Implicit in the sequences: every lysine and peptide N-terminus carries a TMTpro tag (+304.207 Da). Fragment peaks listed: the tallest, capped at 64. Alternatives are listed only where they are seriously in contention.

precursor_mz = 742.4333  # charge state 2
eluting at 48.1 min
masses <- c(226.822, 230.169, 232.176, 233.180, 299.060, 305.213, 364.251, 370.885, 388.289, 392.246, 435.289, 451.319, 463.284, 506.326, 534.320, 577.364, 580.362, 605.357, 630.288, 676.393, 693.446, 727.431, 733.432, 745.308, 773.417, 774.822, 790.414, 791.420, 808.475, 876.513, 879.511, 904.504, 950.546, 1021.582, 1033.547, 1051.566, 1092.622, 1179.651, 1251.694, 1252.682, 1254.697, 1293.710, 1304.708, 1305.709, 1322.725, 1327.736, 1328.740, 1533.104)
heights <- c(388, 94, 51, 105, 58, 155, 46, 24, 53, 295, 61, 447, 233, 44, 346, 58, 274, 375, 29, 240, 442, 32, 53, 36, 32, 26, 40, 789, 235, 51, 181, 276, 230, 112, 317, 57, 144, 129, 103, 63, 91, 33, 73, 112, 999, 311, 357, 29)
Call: SAAAADIEK
Certainty: very high
Mods: only the fixed ones
Matched intensity: 62%
Cleavages seen: 8 of 8
Precursor neutral mass: 1482.852 Da
Order not fixed by the main ion series: none
Ions assigned:
ion	m/z
whole tag	305.213
a1	364.251
b1	392.246
a2	435.289
y1	451.319
b2	463.284
a3	506.326
b3	534.320
a4	577.364
y2	580.362
b4	605.357
b5	676.393
y3	693.446
precursor-H2O^2+	733.432
b6-H2O	773.417
b6	791.420
y4	808.475
a7	876.513
y5	879.511
b7	904.504
y6	950.546
y7	1021.582
b8	1033.547
y8	1092.622

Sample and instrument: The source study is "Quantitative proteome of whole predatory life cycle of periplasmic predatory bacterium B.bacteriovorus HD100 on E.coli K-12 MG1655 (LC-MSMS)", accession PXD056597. Sample species: Bdellovibrio bacteriovorus HD100. Experimental condition: strain: HD100 and K-12 MG1655; material: cell pellet; genotype: wild type; medium: Ca/HEPES buffer. Protein cleavage by trypsin. MS instrument: Orbitrap Fusion Lumos.